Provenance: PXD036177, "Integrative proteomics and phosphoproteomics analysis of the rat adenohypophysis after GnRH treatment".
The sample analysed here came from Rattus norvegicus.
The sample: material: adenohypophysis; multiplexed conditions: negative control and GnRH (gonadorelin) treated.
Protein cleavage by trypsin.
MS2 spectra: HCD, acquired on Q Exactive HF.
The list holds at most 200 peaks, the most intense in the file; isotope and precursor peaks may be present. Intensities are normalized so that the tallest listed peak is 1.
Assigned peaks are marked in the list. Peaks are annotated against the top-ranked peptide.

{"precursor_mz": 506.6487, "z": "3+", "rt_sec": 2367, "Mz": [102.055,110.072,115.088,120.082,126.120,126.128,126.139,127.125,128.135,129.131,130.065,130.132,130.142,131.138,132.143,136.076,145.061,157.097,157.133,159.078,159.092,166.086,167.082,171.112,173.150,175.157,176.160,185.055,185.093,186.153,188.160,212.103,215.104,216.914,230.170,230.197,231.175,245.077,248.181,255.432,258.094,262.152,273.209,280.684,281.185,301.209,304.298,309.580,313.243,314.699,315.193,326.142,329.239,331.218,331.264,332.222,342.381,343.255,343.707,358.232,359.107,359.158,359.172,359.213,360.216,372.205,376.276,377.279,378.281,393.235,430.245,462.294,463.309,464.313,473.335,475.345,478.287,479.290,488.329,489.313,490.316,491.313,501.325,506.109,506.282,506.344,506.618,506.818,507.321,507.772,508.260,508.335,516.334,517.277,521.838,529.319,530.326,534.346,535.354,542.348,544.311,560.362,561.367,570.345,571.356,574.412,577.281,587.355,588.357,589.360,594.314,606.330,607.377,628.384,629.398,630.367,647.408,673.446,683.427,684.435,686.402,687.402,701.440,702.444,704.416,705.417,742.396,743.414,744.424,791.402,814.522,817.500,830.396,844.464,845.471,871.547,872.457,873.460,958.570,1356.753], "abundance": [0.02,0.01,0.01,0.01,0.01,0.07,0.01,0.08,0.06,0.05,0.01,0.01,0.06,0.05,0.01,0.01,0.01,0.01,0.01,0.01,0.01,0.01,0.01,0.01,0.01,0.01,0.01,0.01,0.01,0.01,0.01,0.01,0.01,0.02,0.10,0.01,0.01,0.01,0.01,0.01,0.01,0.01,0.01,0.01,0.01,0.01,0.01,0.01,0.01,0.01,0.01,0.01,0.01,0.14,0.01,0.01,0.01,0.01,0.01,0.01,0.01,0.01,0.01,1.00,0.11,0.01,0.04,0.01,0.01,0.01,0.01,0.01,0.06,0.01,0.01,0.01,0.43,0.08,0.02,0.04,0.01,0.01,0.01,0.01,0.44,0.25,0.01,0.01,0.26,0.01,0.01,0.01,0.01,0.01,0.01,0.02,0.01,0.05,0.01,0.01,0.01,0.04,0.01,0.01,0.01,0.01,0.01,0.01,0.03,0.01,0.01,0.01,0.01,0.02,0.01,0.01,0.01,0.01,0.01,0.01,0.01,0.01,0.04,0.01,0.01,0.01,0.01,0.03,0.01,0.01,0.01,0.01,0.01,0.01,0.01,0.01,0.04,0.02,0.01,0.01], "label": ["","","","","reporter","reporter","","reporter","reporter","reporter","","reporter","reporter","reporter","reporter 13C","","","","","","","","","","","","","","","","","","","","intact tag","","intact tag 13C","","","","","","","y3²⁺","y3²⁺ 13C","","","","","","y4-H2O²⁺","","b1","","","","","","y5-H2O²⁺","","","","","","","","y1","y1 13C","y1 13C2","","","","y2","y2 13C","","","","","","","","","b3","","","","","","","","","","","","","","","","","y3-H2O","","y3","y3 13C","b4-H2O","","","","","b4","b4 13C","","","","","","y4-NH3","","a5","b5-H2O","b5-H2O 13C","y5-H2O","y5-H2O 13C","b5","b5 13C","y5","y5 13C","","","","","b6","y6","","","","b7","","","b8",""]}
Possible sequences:
#1 [TMT6plex]-VTASLLGSPSK[TMT6plex] (fairly high)
Mods: a TMT 6/10/11-plex tag on the N-terminus and a TMT 6/10/11-plex tag on K11
Molecular formula: C62[13C]8H122N14[15N]2O20
Theoretical neutral mass: 1516.9230 Da
Intensity explained: 21%
Bonds covered: 9 of 10
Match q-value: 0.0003
Protein match: Serine/threonine-protein kinase MRCK beta (Cdc42bpb, Q7TT49)
Likely interfering peptide: [TMT6plex]-AEVVDEIASK[TMT6plex] (3+), giving b3 529.319, y3 534.346, b4 628.384, b5 743.414, b6 872.457